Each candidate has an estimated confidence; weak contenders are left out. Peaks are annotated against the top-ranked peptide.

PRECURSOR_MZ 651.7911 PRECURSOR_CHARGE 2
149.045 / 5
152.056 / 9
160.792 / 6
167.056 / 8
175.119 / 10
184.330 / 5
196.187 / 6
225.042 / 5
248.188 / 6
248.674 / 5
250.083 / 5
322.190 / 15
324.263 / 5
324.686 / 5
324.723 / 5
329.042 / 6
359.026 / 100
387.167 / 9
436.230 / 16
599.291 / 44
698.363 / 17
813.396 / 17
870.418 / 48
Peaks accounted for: y1 = 175.119 | y2 = 322.190 | y3 = 436.230 | y4 = 599.291 | y5 = 698.363 | y6 = 813.396 | y7 = 870.418
ID: [Gln->pyro-Glu]-QGTYGDVYNFR
Conf.: 99%
Mods: cyclisation to pyroglutamate on the N-terminus | Precursor mass error: -0.0 ppm | Explained intensity: 47% | Taxon: Caenorhabditis elegans | Measured neutral mass: 1301.568 Da | Residues the ladder does not order: Q1-Y4

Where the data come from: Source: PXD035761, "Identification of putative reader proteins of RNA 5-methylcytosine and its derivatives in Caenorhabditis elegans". Sample from Caenorhabditis elegans. Whole-worm lysate pulldown with biotinylated modified RNA baits; TCEP reduction, iodoacetamide alkylation, Lys-C/trypsin digestion, C18 desalting; nano RP-LC (50 cm EASY-Spray C18, 4 h gradient) on Q Exactive, DDA top-15 HCD; MaxQuant, iBAQ. Experimental condition: material: whole worm lysate, RNA bait pulldown; time: gravid adult; medium: NGM plates with E. coli HB101. The digest was prepared with trypsin. Source instrument: Q Exactive. Fragment peaks have been charge-reduced to 1+ wherever their charge could be determined.